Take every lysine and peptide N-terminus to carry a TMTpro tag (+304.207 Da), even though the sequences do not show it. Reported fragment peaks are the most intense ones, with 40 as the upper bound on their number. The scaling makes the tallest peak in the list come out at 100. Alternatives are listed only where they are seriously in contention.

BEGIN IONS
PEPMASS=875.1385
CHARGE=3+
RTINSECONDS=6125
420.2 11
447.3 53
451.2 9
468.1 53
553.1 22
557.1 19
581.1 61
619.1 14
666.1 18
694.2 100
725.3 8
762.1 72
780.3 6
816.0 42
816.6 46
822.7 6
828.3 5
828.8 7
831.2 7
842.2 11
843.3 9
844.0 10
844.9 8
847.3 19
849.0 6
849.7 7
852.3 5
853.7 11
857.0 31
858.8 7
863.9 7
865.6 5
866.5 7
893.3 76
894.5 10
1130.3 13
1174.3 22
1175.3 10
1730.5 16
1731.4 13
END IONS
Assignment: NVTQGEQIPAM[Oxidation]AAVPPTM[Oxidation]K (60%)
Observed mass: 2622.394 Da
Assigned peaks:
  893.3 y5
  581.1 y2-NH3
  447.3 y5(2+)
  816.6 b13(2+)
  857.0 b14-H2O(2+)
  1174.3 b8
  1730.5 b14
  619.1 b3
  1731.4 b14 M+1
  894.5 y5 M+1
  1175.3 b8 M+1
  451.2 y1
  725.3 y11(2+)
  865.6 b14(2+)

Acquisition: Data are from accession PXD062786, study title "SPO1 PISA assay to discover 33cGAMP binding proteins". Sample from Bacillus phage SPO1. The sample: material: phage-infected cell lysate; extract: soluble protein after heat treatment (PISA); multiplexed conditions: buffer control, 3′3′-cGAMP 200 µM, 3′3′-cGG 200 µM; heat gradient 48–58 °C. Digestion was done with trypsin. Instrument: Orbitrap Eclipse; fragmentation: CID. MS2 resolution: low (0.5 m/z tolerance).